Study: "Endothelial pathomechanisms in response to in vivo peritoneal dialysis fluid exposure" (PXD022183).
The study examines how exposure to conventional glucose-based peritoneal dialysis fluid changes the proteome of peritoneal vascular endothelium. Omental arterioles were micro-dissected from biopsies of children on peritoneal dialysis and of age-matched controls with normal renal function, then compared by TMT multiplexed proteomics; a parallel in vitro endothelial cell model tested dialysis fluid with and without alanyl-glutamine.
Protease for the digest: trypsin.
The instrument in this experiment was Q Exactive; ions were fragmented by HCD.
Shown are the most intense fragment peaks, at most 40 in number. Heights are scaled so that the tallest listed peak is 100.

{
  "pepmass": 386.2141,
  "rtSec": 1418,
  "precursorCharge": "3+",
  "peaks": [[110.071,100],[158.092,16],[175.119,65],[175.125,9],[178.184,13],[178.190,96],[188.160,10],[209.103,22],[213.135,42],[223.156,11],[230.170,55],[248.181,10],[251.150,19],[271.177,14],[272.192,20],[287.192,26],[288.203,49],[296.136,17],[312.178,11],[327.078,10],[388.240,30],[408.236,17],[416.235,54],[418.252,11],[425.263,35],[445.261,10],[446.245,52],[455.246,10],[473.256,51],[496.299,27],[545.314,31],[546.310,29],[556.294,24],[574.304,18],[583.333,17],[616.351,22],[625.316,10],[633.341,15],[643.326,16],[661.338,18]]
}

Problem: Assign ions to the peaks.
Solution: 110.07 imm(H); 175.12 y1; 230.17 tag ion; 416.24 b2; 473.26 b3; 288.20 y2; 213.14 y3++; 425.26 y3; 388.24 a2; 546.31 a4; 496.30 y4; 287.19 b1; 556.29 b4-H2O; 209.10 AH internal; 251.15 HL internal; 574.30 b4; 661.34 b5; 583.33 y5; 408.24 y3-NH3; 296.14 SAH internal; 158.09 y1-NH3; 643.33 b5-H2O; 633.34 a5; 271.18 y2-NH3; 223.16 HL-CO internal; 455.25 b3-H2O; 445.26 a3

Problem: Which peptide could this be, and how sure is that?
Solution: [+229.1629]-GEGTSAHLR [high, 99%]

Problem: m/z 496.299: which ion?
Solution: Peak m/z 496.299 -> y4: the last 4 residues (AHLR), charge 1+.

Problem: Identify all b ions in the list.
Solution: b1, b2, b3, b4 and b5.